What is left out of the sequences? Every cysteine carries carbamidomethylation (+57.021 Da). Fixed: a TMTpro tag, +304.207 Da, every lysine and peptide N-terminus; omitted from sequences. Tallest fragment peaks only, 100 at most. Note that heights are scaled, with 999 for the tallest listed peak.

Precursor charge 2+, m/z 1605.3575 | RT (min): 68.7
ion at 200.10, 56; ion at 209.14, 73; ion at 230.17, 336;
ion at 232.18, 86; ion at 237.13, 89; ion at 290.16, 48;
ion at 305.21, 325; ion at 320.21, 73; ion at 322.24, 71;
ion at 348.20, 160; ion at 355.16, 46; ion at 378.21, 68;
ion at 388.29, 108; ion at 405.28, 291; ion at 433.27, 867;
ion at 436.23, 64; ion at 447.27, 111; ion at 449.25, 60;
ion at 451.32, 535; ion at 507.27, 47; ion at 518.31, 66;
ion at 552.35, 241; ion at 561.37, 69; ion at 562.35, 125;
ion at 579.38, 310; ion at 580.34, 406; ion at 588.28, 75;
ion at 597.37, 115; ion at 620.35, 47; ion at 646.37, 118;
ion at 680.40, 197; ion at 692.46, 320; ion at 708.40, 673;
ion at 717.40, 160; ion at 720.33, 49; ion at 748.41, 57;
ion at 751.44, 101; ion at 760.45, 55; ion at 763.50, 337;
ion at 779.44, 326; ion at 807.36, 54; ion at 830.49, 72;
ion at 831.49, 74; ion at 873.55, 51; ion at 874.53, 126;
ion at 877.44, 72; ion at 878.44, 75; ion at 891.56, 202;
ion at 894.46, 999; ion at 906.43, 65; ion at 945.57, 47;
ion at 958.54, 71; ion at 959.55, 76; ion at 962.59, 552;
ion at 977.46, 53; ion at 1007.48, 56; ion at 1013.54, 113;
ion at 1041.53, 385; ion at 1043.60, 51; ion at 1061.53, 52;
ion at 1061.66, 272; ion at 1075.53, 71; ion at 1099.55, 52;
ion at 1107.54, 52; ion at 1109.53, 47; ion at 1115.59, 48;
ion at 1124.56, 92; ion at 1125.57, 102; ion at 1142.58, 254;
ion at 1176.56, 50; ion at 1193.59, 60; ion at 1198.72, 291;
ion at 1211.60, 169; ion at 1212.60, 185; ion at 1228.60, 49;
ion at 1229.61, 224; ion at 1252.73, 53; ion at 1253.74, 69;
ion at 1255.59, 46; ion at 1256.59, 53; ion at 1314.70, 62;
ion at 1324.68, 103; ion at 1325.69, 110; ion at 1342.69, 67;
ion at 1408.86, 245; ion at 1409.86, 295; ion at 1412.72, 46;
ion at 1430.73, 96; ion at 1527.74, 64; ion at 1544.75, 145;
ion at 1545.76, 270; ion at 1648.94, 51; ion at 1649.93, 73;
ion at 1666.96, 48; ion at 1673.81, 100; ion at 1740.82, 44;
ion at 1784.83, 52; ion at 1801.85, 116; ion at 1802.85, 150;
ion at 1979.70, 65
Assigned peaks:
  200.10 QA internal
  209.14 HV-CO internal
  237.13 HV internal
  305.21 tag ion
  348.20 PLH internal
  355.16 QEP internal
  405.28 a1
  433.27 b1
  436.23 HVAQ internal
  447.27 PLHV internal
  451.32 y1
  518.31 PLHVA internal
  552.35 a2
  561.37 y2-H2O
  562.35 y2-NH3
  579.38 y2
  580.34 b2
  646.37 PLHVAQ internal
  680.40 a3
  692.46 y3
  708.40 b3
  751.44 a4
  760.45 y11-H2O(2+)
  763.50 y4
  779.44 b4
  874.53 y5-NH3
  877.44 b5-NH3
  878.44 b5-NH3+i
  891.56 y5
  894.46 b5
  945.57 y6-NH3
  962.59 y6
  1013.54 a6
  1041.53 b6
  1061.66 y7
  1124.56 b17(2+)
  1142.58 b7
  1198.72 y8
  1211.60 b8-H2O
  1212.60 b8-H2O+i
  1229.61 b8
  1314.70 a9
  1324.68 b9-H2O
  1325.69 b9-H2O+i
  1342.69 b9
  1408.86 y10
  1409.86 y10+i
  1544.75 b11
  1545.76 b11+i
  1648.94 y12-NH3
  1649.93 y12-NH3+i
  1784.83 b13-NH3
  1801.85 b13
  1802.85 b13+i
Best match: QFQADFTSLSDQEPLHVAQALQK
P(correct): 99%
PTMs: only the fixed ones; Monoisotopic mass: 3208.7014 Da; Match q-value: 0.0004; Protein match: Plasminogen activator inhibitor 1 (SERPINE1, P05121); Neutral mass: 3208.700 Da; Stretches of unproven order: S10-D11, Q12-E13, P14-L15

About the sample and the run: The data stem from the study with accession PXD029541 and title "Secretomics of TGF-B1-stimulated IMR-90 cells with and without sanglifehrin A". Sample source (organism): Homo sapiens. The study asks whether the natural product sanglifehrin A, which targets the collagen chaperone cyclophilin B, reduces collagen secretion by activated myofibroblasts. The secreted proteins of TGF-beta1-stimulated IMR-90 lung fibroblasts, with and without sanglifehrin A, were profiled by TMT-labelled quantitative proteomics. Each run holds a fraction of one multiplexed pool. Sample conditions: strain: IMR-90; material: lung fibroblast culture supernatant (secretome); method: TMT multiplexed, Orbitrap Fusion Lumos; extract: tryptic peptides. Digestion enzyme: trypsin.